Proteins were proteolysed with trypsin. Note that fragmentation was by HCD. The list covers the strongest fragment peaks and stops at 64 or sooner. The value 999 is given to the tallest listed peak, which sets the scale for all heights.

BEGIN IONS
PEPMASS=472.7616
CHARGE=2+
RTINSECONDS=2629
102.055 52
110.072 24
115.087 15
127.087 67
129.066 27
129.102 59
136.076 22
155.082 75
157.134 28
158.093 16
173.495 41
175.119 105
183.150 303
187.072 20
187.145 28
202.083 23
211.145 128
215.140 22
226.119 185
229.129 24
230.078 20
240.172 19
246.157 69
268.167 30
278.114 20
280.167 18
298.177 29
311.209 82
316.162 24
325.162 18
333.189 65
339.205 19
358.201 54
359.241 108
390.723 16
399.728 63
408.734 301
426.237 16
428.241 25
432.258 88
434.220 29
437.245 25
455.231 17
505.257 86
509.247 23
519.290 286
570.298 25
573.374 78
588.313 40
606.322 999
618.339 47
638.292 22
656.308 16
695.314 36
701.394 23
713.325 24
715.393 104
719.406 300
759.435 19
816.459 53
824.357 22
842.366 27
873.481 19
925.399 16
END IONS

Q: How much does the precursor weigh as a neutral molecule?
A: Computed: 943.509 Da. Method: (m/z − 1.00728) × 2.

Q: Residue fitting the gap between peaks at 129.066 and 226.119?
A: A difference of 97.053 is observed; it matches proline (P), residue mass 97.053.

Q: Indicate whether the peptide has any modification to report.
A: Nope.

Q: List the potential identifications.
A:
1. AGPLSSVSAR (prob. 0.99)

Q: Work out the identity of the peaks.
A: int GP-CO at 127.087 | b2+ at 129.066 | int GP at 155.082 | y1-NH3+ at 158.093 | y1+ at 175.119 | int PL-CO at 183.150 | int PL at 211.145 | b3+ at 226.119 | y2-NH3+ at 229.129 | y2+ at 246.157 | int GPL at 268.167 | int PLS-H2O at 280.167 | int PLS at 298.177 | a4+ at 311.209 | y3-NH3+ at 316.162 | y3+ at 333.189 | b4+ at 339.205 | y8-H2O++ at 399.728 | y8++ at 408.734 | b5+ at 426.237 | y9-H2O++ at 428.241 | y4+ at 432.258 | y9++ at 437.245 | y5+ at 519.290 | y6-H2O+ at 588.313 | y6+ at 606.322 | y7-H2O+ at 701.394 | y7+ at 719.406 | y8+ at 816.459 | y9+ at 873.481

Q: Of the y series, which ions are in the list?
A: y1, y2, y3, y4, y5, y6, y7, y8 and y9.

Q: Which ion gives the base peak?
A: The peak at m/z 606.322 is the ion y6+, which here means the last 6 residues (SSVSAR), charge 1+.

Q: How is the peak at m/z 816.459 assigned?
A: You are looking at y8+ at m/z 816.459, which corresponds to the last 8 residues (PLSSVSAR), charge 1+.

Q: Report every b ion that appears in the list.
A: b2, b3, b4 and b5.